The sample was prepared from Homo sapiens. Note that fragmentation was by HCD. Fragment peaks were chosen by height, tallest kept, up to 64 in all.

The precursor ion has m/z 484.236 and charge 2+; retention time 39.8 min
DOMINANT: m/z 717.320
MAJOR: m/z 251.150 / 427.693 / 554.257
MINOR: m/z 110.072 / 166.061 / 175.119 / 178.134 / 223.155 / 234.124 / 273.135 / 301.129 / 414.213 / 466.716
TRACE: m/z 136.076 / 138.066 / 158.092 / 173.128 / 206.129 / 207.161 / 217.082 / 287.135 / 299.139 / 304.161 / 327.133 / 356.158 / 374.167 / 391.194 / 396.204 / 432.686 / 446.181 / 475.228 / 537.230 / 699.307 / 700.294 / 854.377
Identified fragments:
| m/z | ion |
|---|---|
| 717.320 | y5 |
| 251.150 | b2 |
| 427.693 | y6 2+ |
| 554.257 | y4 |
| 110.072 | imm. H |
| 223.155 | a2 |
| 175.119 | y1 |
| 414.213 | b3 |
| 301.129 | int(HY) |
| 273.135 | int(HY-CO) |
| 391.194 | y3 |
| 854.377 | y6 |
| 374.167 | y3-NH3 |
| 700.294 | y5-NH3 |
| 158.092 | y1-NH3 |
| 299.139 | int(YY-CO) |
| 136.076 | imm. Y |
| 699.307 | y5-H2O |
| 217.082 | int(SE) |
| 537.230 | y4-NH3 |
| 327.133 | int(YY) |
| 287.135 | y2-NH3 |
| 396.204 | b3-H2O |
| 475.228 | p-H2O 2+ |
| 304.161 | y2 |
Best candidate: LHYYSER (very high, 99%)
Formula: C44H62N12O13 | Explained intensity: 84% | Cleavages seen: 6 of 6 | From protein: Guanylate cyclase soluble subunit beta-1 (GUCY1B1, Q02153) | Residues: 133-139 | Species: Homo sapiens | Residues the ladder does not order: none